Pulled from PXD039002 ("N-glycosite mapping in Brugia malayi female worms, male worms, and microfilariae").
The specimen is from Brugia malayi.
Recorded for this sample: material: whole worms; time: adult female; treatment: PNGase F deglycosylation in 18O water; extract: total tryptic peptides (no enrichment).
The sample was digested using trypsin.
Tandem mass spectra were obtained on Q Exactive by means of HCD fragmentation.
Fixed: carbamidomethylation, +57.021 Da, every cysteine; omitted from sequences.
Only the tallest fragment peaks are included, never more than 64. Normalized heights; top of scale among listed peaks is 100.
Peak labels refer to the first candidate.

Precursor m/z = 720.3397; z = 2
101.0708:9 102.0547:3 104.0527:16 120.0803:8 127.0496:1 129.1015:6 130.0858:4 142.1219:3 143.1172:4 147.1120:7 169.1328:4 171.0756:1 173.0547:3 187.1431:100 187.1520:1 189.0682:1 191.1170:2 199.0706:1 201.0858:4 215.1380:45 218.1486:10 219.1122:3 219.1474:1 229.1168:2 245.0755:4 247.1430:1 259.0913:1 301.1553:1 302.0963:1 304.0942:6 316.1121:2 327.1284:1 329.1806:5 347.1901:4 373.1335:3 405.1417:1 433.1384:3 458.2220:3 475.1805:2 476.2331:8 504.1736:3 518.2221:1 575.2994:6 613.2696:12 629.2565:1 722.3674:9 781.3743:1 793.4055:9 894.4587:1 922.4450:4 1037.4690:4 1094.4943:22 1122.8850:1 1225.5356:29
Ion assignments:
| m/z | ion |
|---|---|
| 147.1120 | y1 |
| 218.1486 | y2 |
| 347.1901 | y3 |
| 476.2331 | y4 |
| 575.2994 | y5 |
| 722.3674 | y6 |
| 793.4055 | y7 |
| 922.4450 | y8 |
| 1037.4690 | y9 |
| 1094.4943 | y10 |
| 1225.5356 | y11 |
| 613.2696 | y11(2+) |
| 215.1380 | b2 |
| 518.2221 | b5 |
| 129.1015 | y1-18 |
| 130.0858 | y1-17 |
| 329.1806 | y3-18 |
| 458.2220 | y4-18 |
| 629.2565 | b6-18 |
| 187.1431 | a2 |
| 173.0547 | GD internal |
| 189.0682 | MG internal |
| 191.1170 | AF-28 internal |
| 201.0858 | EA internal |
| 219.1122 | AF internal |
| 219.1474 | FV-28 internal |
| 229.1168 | VE internal |
| 245.0755 | DE internal |
| 247.1430 | FV internal |
| 259.0913 | EE internal |
| 302.0963 | GDE internal |
| 304.0942 | MGD internal |
| 316.1121 | DEA internal |
| 373.1335 | GDEA internal |
| 433.1384 | MGDE internal |
| 102.0547 | immonium E |
| 104.0527 | immonium M |
| 120.0803 | immonium F |
Match: TLMGDEAFVEEAK
Estimated confidence: high
Mods: none
Molecular formula: C62H98N14O23S
Monoisotopic mass: 1438.6650 Da
Error: -0.1 ppm
Intensity explained: 90%